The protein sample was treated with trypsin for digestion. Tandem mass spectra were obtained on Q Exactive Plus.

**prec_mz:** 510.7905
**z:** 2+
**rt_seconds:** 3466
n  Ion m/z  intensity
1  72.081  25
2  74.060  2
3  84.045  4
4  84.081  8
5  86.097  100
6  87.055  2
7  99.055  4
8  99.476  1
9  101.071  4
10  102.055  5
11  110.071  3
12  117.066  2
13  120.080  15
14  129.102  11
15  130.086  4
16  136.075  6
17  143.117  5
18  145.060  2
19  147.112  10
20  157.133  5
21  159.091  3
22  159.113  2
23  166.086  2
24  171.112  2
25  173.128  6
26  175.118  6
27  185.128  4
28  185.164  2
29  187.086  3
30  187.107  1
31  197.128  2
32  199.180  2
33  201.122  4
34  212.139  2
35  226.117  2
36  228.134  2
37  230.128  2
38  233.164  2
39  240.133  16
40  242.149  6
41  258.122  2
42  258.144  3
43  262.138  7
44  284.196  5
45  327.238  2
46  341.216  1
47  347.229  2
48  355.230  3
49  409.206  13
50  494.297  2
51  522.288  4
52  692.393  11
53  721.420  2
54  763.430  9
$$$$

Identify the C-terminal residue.
Lysine, written K.

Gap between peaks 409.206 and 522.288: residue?
The gap equals 113.082 and corresponds to leucine or isoleucine (L/I), which has a residue mass of 113.084.

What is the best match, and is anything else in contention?
#1 GSLAGLIFDK (0.99)

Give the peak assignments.
immonium K-NH3 (84.081), immonium L/I (86.097), a(2) (117.066), immonium F (120.080), y(1)-H2O (129.102), y(1)-NH3 (130.086), int GL-CO (143.117), b(2) (145.060), y(1) (147.112), int LA-CO (157.133), int GL (171.112), int SL-CO (173.128), int LA (185.128), int SL (201.122), b(3)-H2O (240.133), int LAG (242.149), b(3) (258.144), y(2) (262.138), int GLI (284.196), int LAGL (355.230), y(3) (409.206), y(4) (522.288), y(6) (692.393), y(7) (763.430)